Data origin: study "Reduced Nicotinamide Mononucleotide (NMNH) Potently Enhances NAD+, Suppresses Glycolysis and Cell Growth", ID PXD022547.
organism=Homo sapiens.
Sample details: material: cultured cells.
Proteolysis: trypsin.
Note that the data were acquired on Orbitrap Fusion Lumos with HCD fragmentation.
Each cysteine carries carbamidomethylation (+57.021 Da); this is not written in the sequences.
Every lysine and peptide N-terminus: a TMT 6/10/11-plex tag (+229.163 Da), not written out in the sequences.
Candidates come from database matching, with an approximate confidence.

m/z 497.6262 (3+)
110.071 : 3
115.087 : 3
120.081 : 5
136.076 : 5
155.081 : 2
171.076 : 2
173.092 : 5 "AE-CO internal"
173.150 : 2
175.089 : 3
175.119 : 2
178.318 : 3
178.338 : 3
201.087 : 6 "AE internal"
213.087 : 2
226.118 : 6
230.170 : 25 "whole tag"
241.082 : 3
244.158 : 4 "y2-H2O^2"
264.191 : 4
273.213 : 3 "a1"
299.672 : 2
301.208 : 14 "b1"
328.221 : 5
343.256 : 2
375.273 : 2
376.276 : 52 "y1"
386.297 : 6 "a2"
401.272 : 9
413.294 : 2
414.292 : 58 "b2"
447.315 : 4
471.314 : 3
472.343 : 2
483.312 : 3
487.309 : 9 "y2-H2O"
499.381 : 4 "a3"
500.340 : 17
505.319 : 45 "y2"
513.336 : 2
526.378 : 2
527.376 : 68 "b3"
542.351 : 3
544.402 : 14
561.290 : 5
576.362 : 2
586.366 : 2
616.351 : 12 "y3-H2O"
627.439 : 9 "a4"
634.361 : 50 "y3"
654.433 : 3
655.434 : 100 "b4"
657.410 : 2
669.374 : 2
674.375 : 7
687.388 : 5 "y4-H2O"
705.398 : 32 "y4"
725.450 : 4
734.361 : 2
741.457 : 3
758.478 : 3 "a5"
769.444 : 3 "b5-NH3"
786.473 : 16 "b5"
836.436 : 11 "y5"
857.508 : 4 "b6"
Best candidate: ALLQMAEEK (firm)
Mods: only the fixed ones
Monoisotopic mass: 1489.8580 Da
Precursor error: -0.8 ppm
Explained intensity: 78%
Cleavages seen: 8 of 8
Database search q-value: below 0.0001
Order not shown by the fragments: none